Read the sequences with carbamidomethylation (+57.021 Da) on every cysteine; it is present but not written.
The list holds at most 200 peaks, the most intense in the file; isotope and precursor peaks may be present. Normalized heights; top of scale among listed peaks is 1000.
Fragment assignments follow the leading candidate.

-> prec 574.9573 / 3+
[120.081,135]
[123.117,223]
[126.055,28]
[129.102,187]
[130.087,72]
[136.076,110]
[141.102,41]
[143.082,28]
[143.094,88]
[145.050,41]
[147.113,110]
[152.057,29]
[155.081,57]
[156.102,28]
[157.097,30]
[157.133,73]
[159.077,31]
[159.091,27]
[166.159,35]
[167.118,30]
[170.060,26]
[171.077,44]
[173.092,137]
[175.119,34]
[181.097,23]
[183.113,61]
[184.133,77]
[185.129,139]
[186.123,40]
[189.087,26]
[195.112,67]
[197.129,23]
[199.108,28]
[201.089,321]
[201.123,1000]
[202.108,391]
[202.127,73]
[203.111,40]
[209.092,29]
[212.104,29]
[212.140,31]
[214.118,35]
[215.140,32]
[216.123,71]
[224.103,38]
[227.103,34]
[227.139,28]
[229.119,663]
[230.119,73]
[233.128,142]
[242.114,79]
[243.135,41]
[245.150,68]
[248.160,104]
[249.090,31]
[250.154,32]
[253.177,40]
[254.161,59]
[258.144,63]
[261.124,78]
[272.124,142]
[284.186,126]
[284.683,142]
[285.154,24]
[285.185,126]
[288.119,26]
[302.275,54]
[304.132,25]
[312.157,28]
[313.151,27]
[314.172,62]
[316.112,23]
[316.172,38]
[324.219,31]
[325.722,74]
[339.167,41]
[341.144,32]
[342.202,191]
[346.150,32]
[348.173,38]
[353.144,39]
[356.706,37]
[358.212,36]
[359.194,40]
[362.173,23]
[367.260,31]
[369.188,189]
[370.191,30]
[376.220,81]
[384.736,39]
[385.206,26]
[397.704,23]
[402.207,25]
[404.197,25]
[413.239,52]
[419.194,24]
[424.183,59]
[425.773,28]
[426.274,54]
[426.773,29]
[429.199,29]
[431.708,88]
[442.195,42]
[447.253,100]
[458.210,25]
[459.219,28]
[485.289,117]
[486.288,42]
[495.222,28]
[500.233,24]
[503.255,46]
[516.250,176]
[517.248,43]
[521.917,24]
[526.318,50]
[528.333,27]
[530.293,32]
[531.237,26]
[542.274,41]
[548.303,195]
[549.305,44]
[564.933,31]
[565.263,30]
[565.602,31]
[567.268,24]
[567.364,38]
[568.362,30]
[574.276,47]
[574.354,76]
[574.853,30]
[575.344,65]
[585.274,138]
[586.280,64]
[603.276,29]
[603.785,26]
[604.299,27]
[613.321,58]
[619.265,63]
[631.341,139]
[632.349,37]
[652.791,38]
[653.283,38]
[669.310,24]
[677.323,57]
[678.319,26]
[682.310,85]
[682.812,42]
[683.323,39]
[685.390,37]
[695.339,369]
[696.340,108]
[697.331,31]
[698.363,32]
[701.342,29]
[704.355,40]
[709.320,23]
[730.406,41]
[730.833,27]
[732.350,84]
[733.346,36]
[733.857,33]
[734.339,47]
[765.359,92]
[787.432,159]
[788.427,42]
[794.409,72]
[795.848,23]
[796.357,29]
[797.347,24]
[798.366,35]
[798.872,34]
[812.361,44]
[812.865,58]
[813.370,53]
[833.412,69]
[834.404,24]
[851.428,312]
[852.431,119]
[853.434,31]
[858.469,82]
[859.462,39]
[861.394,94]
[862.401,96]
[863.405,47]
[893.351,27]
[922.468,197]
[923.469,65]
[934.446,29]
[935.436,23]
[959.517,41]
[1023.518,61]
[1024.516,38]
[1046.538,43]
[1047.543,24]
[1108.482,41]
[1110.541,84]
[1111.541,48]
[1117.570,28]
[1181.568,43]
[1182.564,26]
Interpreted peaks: {"129.102": "y1-H2O", "130.087": "y1-NH3", "147.113": "y1", "155.081": "int(TA-H2O)", "157.097": "int(GV)", "157.133": "int(IA-CO)", "159.077": "int(AS)", "171.077": "int(ST-H2O)", "173.092": "int(TA)", "185.129": "int(IA)", "189.087": "int(ST)", "201.089": "int(AE)", "201.123": "a2", "202.127": "a2 isotope", "229.119": "b2", "230.119": "b2 isotope", "248.160": "y2", "249.090": "int(M[Oxidation]T)", "272.124": "int(AEA)", "288.119": "int(EAS)", "304.132": "int(GVM[Oxidation])", "314.172": "int(IAE)", "316.172": "y6-CH4SO++", "339.167": "y6-H2O++", "342.202": "b3", "348.173": "y6++", "358.212": "y3-H2O", "359.194": "y3-NH3", "376.220": "y3", "385.206": "int(IAEA)", "397.704": "y7++", "413.239": "b4", "419.194": "int(VM[Oxidation]TA)", "447.253": "y4", "503.255": "y10-H2O++", "530.293": "y5-H2O", "548.303": "y5", "549.305": "y5 isotope", "613.321": "b6", "631.341": "y6-CH4SO", "632.349": "y6-CH4SO isotope", "677.323": "y6-H2O", "695.339": "y6", "696.340": "y6 isotope", "730.406": "y7-CH4SO", "787.432": "y8-CH4SO", "794.409": "y7", "833.412": "y8-H2O", "834.404": "y8-NH3", "851.428": "y8", "852.431": "y8 isotope", "853.434": "y8 2nd isotope", "858.469": "y9-CH4SO", "922.468": "y9", "923.469": "y9 isotope", "959.517": "y10-CH4SO", "1023.518": "y10", "1024.516": "y10 isotope", "1110.541": "y11", "1111.541": "y11 isotope", "1181.568": "y12", "1182.564": "y12 isotope"}
Peptide: DLIAEASTAGVM[Oxidation]TAQTK, 0.99
Modifications: oxidation on M12
Calculated monoisotopic mass: 1721.8506 Da
Error: -0.3 ppm
Matched intensity: 49%
Bond coverage: 15 of 16
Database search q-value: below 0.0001
Protein's organism: Ectocarpus siliculosus
Measured neutral mass: 1721.850 Da
Order not shown by the fragments: D1-L2

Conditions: The origin of the sample is Ectocarpus siliculosus. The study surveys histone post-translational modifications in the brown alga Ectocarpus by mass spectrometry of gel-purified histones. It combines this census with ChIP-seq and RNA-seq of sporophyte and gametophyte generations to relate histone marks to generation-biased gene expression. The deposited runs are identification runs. Sample conditions: strain: Ec32; material: histones from isolated nuclei; extract: acid-extracted histones, SDS-PAGE gel band, protease digest. The proteins were cleaved with trypsin. Acquired on Q Exactive HF-X with HCD.